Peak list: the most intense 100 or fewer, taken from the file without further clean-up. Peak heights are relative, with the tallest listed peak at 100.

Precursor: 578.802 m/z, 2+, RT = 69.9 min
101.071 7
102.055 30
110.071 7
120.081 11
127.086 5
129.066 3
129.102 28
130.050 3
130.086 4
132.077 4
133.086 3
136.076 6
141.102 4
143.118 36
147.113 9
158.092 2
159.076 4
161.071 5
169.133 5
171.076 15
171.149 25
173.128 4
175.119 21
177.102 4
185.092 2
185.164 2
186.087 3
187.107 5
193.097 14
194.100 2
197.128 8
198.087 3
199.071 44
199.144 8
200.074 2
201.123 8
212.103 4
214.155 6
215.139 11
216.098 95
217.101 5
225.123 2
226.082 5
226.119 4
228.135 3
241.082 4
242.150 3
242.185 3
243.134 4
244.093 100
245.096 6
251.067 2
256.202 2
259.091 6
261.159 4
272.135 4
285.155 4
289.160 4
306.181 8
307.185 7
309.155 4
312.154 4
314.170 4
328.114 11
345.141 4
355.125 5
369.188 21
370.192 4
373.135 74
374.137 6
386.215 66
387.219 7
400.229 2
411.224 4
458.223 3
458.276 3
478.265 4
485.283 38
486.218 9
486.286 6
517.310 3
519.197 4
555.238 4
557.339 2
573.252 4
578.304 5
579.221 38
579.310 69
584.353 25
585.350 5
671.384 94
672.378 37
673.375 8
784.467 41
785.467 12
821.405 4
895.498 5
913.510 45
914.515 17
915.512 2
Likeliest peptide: (cam)-GEEISVVPNR (55%) / GE(cam)EISVVPNR (15%)
The doubt is over which residue is modified.
Peak assignments (best match): 102.055 = Imm-E, 158.092 = y1-NH3, 169.133 = int. VP-CO, 171.149 = int. VV-CO, 173.128 = int. IS-CO, 175.119 = y1, 187.107 = int. SV, 197.128 = int. VP, 199.144 = int. VV, 201.123 = int. IS, 212.103 = int. PN, 215.139 = int. EI-CO, 216.098 = a2, 217.101 = a2 M+1, 225.123 = int. EI-H2O, 226.082 = b2-H2O, 241.082 = int. EE-H2O, 243.134 = int. EI, 244.093 = b2, 245.096 = b2 M+1, 259.091 = int. EE, 272.135 = y2-NH3, 289.160 = y2, 345.141 = a3, 355.125 = b3-H2O, 369.188 = y3-NH3, 370.192 = y3-NH3 M+1, 373.135 = b3, 374.137 = b3 M+1, 386.215 = y3, 387.219 = y3 M+1, 458.223 = a4, 485.283 = y4, 486.218 = b4, 486.286 = y4 M+1, 555.238 = b5-H2O, 573.252 = b5, 584.353 = y5, 671.384 = y6, 784.467 = y7, 785.467 = y7 M+1, 895.498 = y8-H2O, 913.510 = y8, 914.515 = y8 M+1, 915.512 = y8 M+2

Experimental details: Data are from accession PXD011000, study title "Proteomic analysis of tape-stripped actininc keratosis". The biological material was derived from Homo sapiens. The sample: material: skin stratum corneum (tape strip); clinical group: actinic keratosis lesion. Digestion: trypsin. Fragmentation: HCD; instrument: Q Exactive.